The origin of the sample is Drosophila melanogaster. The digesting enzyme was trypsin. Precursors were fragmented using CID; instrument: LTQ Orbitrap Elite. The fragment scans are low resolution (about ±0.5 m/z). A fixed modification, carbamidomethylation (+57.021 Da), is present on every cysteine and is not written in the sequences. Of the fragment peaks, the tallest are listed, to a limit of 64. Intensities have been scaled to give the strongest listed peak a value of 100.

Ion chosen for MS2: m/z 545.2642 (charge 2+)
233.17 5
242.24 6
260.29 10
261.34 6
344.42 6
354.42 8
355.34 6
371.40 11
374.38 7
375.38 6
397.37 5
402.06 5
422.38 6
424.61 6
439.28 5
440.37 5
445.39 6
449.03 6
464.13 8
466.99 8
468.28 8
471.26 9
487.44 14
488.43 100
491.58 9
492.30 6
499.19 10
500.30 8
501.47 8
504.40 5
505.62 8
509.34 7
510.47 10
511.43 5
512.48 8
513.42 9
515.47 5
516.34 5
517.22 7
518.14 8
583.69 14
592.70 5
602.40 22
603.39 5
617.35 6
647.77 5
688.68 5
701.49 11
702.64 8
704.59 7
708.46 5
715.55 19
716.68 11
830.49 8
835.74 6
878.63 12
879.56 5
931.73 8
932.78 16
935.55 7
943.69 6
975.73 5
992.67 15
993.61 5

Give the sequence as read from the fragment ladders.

The precursor's neutral mass is 1088.514 Da, given m/z 545.2642 and charge 2+.

y ladder (C-terminus first), start = water + proton (19.018):
y2 260.29: +241.27 = a gap, perhaps K/Q + L/I
y4 504.40: +244.11 = a gap, perhaps D + E, or F + P, or L/I + M, or M(+15.99) + P
y5 617.35: +112.95 = L/I
y6 688.68: +71.33 = A
y8 935.55: +246.87 = a gap, perhaps C(+57.02) + S
y9 992.67: +57.12 = G
From the final y ion to the whole peptide (MH+): 96.85 = P

From the N-terminus, the b series, with one proton (1.007) as its origin:
b(n) 701.49: +700.48 = residues left unassigned
b(n) 943.69: +242.20 = a gap, perhaps E + L/I, or K/Q + N
From the last b ion to the whole peptide (MH+ - H2O): 127.82 = K/Q

b 701.49 plus y 504.40 differs from the neutral mass plus two protons by 115.36 = D
b 701.49 plus y 260.29 differs from the neutral mass plus two protons by 128.75 = E
b 943.69 plus y 260.29 differs from the neutral mass plus two protons by 113.45 = L/I

Combined: PG<gap 246.87>ALDEL(K/Q). These steps give only the mass of each gap. L = Leu or Ile.

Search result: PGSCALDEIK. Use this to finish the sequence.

246.87 Da is SC[Carbamidomethyl], whose residues add up to 247.063.
Total: 1088.517 Da calculated, 1088.514 Da from the precursor.

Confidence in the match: near certain, 99%
Peak assignments:
* 992.67 = y9
* 487.44 = y4-NH3
* 371.40 = y3-H2O
* 701.49 = b7
* 260.29 = y2
* 935.55 = y8
* 374.38 = a4
* 943.69 = b9
* 617.35 = y5
* 504.40 = y4
* 688.68 = y6
* 993.61 = y9 isotope